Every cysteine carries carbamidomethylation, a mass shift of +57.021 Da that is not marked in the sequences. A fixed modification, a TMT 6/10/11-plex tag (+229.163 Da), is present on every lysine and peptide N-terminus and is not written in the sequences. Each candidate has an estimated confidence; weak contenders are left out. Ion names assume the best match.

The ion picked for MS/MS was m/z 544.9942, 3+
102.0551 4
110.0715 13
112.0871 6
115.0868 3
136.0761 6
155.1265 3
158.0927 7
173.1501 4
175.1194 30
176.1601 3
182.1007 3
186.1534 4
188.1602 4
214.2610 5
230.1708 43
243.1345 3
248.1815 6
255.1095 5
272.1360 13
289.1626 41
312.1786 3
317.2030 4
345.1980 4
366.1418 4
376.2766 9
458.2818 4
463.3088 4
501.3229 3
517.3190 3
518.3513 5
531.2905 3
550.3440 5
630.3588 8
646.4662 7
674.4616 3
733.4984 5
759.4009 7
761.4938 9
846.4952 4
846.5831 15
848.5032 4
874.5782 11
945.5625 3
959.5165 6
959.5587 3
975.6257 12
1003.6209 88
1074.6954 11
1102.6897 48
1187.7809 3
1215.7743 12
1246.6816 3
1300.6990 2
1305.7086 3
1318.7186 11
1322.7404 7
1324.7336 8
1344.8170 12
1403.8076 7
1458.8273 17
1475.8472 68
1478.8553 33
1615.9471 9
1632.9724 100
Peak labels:
y1	175.1194
y2	289.1626
y4	531.2905
y5	630.3588
y6	759.4009
y8	959.5165
b1	317.2030
b2	674.4616
b3	761.4938
b4	874.5782
b5	1003.6209
b6	1102.6897
b7	1215.7743
b8	1344.8170
y1-NH3	158.0927
y2-NH3	272.1360
a2	646.4662
a3	733.4984
a4	846.5831
a5	975.6257
a6	1074.6954
a7	1187.7809
p	1632.9724
immonium E	102.0551
immonium R-NH3	112.0871
intact tag	230.1708
Match: SKSIEVIENR (almost certain, 99%)
Modified residues: only the fixed ones
Molecular formula: C65[13C]8H127N17[15N]2O22
Monoisotopic mass: 1631.9612 Da
Matched intensity: 64%
Source protein: Nuclear autoantigenic sperm protein (NASP, P49321)
Protein positions: 608-617
Species: Homo sapiens
Residues whose order the peaks leave open: none

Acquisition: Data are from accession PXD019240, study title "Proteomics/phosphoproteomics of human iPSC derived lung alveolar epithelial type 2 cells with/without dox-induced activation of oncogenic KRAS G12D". Organism of origin: Homo sapiens. Experimental condition: strain: iPSC line with NKX2-1 GFP and SFTPC tdTomato reporters; material: iPSC-derived alveolar epithelial type 2 cells; genotype: doxycycline-inducible KRAS G12D in AAVS1; extract: whole proteome; tmt mix: doxycycline vs vehicle. Enzyme: trypsin. Data were collected on Q Exactive HF-X. The peak lists were processed by MaxQuant, which moves fragments of known charge to their 1+ m/z.